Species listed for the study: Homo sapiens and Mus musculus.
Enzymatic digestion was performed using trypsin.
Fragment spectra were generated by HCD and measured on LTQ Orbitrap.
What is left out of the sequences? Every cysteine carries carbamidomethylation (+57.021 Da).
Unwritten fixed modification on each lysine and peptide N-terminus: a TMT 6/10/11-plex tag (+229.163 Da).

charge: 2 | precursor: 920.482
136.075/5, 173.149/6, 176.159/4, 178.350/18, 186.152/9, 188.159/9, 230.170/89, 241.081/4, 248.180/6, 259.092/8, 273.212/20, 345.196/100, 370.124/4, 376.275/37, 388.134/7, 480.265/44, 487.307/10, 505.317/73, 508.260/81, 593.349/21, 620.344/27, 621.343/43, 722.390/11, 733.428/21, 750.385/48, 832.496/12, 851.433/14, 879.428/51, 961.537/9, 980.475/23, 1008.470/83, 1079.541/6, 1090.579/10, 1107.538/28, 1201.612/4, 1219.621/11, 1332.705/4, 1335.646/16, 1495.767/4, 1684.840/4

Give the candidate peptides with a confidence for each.
- DYIEEEVIDEK, probability 99%

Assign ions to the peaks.
- imm Y, 136.075
- whole tag, 230.170
- internal EE-H2O, 241.081
- internal EE, 259.092
- b1, 345.196
- internal EEE-H2O, 370.124
- y1, 376.275
- internal EEE, 388.134
- a2, 480.265
- y2-H2O, 487.307
- y2, 505.317
- b2, 508.260
- a3, 593.349
- y3, 620.344
- b3, 621.343
- a4, 722.390
- y4, 733.428
- b4, 750.385
- y5, 832.496
- a5, 851.433
- b5, 879.428
- y6, 961.537
- a6, 980.475
- b6, 1008.470
- a7, 1079.541
- y7, 1090.579
- b7, 1107.538
- y8-H2O, 1201.612
- y8, 1219.621
- y9, 1332.705
- b9, 1335.646
- y10, 1495.767

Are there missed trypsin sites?
No site was missed.

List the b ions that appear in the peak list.
b1, b2, b3, b4, b5, b6, b7 and b9.

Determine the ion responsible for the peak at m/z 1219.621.
Identity of m/z 1219.621: y8 - the last 8 residues (EEEVIDEK), charge 1+.